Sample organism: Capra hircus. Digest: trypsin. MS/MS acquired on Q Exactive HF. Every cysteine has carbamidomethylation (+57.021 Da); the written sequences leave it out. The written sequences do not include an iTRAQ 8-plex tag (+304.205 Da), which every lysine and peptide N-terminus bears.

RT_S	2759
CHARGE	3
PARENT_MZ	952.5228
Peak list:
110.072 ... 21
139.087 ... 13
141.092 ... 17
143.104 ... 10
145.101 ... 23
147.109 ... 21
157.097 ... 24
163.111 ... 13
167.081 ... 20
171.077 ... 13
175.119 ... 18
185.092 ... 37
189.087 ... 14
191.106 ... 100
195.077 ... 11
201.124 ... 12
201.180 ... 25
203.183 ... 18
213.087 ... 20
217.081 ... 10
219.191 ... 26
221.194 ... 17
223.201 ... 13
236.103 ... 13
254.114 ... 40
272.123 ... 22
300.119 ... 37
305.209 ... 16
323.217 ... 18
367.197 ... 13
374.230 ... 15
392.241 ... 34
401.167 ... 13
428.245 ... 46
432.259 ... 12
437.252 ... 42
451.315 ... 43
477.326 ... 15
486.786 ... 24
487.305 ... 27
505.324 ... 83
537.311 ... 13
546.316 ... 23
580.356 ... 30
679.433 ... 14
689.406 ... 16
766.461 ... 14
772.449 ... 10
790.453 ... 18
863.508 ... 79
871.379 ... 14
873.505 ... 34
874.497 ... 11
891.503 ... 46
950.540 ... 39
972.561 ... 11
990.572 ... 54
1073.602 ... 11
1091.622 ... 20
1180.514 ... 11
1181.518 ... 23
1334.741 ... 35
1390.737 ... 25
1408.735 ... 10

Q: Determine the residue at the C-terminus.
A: Lysine, symbol K.

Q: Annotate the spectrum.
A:
  451.32 y1 +K
  580.36 y2 +E
  679.43 y3 +V
  766.46 y4 +S
  863.51 y5 +P
  432.26 y5++
  950.54 y6 +S
  1334.74 y10
  392.24 b1 +S
  505.32 b2 +L
  689.41 b4 +PS
  790.45 b5 +T
  891.50 b6 +T
  990.57 b7 +V
  1091.62 b8 +T
  1408.74 b11 +SET
  772.45 b5-H2O
  873.51 b6-H2O
  972.56 b7-H2O
  1073.60 b8-H2O
  1390.74 b11-H2O
  477.33 a2
  157.10 PS-CO internal
  167.08 PS-H2O internal
  171.08 ST-H2O internal
  185.09 PS internal
  189.09 ST internal
  217.08 SE internal
  254.11 PSS-H2O internal
  272.12 PSS internal
  305.21 whole tag

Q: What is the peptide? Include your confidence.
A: SLPSTTVTSETLPSSLSPSVEK (confidence 99%)

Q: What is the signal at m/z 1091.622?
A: The signal at m/z 1091.622 corresponds to b8, namely the first 8 residues (SLPSTTVT), charge 1+.

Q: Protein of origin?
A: Disks large homolog 1 (DLG1, A0A452E2S1), residues 86 to 107 (other genes whose proteins hold it: 4).